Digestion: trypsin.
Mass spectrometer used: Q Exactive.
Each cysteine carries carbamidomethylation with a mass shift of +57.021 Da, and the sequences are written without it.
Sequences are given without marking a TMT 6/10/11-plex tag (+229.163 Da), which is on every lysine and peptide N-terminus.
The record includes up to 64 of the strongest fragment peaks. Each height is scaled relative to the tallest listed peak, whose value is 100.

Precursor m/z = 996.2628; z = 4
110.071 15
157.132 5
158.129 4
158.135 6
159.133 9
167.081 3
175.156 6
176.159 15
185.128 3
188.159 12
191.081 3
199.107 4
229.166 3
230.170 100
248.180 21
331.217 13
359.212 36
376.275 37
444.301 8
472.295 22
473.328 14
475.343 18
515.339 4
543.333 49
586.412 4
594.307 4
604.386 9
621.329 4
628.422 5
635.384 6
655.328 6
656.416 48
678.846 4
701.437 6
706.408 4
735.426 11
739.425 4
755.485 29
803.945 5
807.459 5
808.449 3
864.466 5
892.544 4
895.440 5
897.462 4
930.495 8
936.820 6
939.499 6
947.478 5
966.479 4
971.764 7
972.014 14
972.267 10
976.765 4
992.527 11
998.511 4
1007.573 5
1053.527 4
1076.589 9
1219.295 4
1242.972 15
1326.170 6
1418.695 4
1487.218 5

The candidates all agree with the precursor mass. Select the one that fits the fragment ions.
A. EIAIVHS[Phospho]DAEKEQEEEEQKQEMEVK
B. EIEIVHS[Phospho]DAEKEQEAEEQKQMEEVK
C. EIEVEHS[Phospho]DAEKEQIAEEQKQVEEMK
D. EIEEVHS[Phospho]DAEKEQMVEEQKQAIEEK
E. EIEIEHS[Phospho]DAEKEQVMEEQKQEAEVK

(A)

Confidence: 99%
Peak labels: [(376.275, "y1"), (475.343, "y2"), (604.386, "y3"), (735.426, "y4"), (864.466, "y5"), (992.527, "y6"), (739.425, "y8++"), (803.945, "y9++"), (936.820, "y17+++"), (359.212, "b1"), (472.295, "b2"), (543.333, "b3"), (656.416, "b4"), (755.485, "b5"), (892.544, "b6"), (1076.589, "b8-H3PO4"), (331.217, "a1"), (444.301, "a2"), (515.339, "a3"), (628.422, "a4"), (971.764, "parent-H3PO4++++"), (157.132, "int IA-CO"), (185.128, "int IA"), (110.071, "imm(H)"), (230.170, "tag ion"), (972.014, "parent-H3PO4++++ iso1"), (972.267, "parent-H3PO4++++ iso2")]